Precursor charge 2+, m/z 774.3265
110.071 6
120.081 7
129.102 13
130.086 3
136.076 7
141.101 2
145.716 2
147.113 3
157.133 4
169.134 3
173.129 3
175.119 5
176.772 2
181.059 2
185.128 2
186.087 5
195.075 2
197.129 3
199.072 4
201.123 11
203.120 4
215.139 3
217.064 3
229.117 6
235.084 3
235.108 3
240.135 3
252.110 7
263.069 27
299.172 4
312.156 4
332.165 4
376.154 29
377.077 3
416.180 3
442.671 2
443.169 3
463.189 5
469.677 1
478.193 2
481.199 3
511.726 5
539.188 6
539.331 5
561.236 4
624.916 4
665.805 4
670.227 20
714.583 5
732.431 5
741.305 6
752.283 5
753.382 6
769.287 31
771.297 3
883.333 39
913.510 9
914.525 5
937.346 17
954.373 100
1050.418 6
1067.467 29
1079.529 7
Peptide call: NHDGDMVNAIM[+15.9949]DLS [0.99]
Formula: C61H98N18O25S2
Theoretical neutral mass: 1546.6392 Da
Precursor error: -0.5 ppm
Explained intensity: 70%
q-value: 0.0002
Neutral mass: 1546.638 Da
Residues the ladder does not order: N1-H2, D3-D5, M11-S14
Interpreted peaks:
110.071	H immonium
157.133	int. AI-CO
185.128	int. AI
186.087	int. NA
201.123	y2-H2O
229.117	int. DL
235.084	b2-NH3
252.110	b2
263.069	int. M[+15.9949]D
299.172	int. NAI
332.165	int. AIM[+15.9949]
376.154	int. IM[+15.9949]D
463.189	y4-H2O
481.199	y4
539.188	b5
670.227	b6
741.305	a7
769.287	b7
883.333	b8
937.346	b9-NH3
954.373	b9
1050.418	b10-NH3
1067.467	b10

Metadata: The sample comes from Candida albicans. Sample conditions: strain: T0; genotype: wild type; material: cells; medium: YPD; time: exponential phase (OD 1.0-1.5). For digestion, trypsin was used. For these measurements the instrument was Q Exactive.